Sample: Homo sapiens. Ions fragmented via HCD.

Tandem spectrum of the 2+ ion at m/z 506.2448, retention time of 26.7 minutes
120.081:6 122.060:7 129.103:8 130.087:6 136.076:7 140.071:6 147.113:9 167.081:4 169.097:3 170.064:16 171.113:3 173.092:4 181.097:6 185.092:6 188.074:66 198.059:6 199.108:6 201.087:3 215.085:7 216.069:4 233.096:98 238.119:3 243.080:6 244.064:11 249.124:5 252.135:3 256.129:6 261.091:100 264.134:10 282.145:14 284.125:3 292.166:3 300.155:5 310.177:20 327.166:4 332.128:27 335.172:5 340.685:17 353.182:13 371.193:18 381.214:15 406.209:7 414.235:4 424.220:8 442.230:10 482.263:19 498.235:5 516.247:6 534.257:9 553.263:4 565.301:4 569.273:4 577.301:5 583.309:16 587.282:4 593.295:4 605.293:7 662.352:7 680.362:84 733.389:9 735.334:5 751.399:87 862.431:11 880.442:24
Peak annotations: 129.10 y1-H2O, 130.09 y1-NH3, 136.08 Y immonium, 147.11 y1, 169.10 internal AP, 171.11 internal PT-CO, 173.09 internal TA, 181.10 internal PT-H2O, 199.11 internal PT, 201.09 internal EA, 233.10 a2, 243.08 b2-H2O, 261.09 b2, 282.15 internal PTT-H2O, 292.17 y2-H2O, 300.16 internal PTT, 310.18 y2, 332.13 b3, 340.69 y6^2+, 371.19 internal APTT, 381.21 y3, 482.26 y4, 534.26 internal PTTAY, 565.30 y5-H2O, 583.31 y5, 662.35 y6-H2O, 680.36 y6, 733.39 y7-H2O, 751.40 y7, 862.43 y8-H2O, 880.44 y8
Proposed peptide: MEAPTTAYK - 0.99
Modifications: none; Formula: C44H70N10O15S; Calculated mass: 1010.4743 Da; Bonds covered: 8 of 8; Neutral mass: 1010.475 Da; Stretches of unproven order: none